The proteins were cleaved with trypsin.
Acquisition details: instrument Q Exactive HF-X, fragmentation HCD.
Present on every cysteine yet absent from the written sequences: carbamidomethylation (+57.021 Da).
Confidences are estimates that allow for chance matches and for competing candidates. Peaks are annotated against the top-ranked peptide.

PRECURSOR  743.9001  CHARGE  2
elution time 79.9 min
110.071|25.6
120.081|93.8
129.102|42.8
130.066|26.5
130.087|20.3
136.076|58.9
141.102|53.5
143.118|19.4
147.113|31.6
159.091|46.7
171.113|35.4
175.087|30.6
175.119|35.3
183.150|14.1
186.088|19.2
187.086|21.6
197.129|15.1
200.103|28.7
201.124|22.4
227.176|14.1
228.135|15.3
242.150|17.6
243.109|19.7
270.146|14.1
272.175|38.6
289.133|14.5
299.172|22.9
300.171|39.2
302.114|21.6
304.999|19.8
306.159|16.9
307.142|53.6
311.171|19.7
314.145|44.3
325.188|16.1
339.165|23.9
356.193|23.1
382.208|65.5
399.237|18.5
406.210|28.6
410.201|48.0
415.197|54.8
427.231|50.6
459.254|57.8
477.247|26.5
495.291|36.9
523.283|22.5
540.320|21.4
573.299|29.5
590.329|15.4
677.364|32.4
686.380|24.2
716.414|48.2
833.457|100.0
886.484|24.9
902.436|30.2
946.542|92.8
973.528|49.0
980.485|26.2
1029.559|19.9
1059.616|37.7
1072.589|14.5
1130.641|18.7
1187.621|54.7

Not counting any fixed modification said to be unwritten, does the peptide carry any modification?
Nope.

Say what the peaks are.
147.113  y1
459.254  y4
573.299  y5
686.380  y6
886.484  y8
973.528  y9
1072.589  y10
1187.621  y11
300.171  b2
415.197  b3
129.102  y1-H2O
130.087  y1-NH3
272.175  a2
325.188  int(INP)
159.091  imm. W

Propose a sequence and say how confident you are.
IWDVSSLINPSQK [0.99]
Probably co-isolated: LGANAILGVSLAVCK (2+), giving b2 171.113, b3 242.150, y2 307.142, b4 356.193, y3 406.210, b5 427.231, y4 477.247, y5 590.329, y6 677.364, y8 833.457, y10 1059.616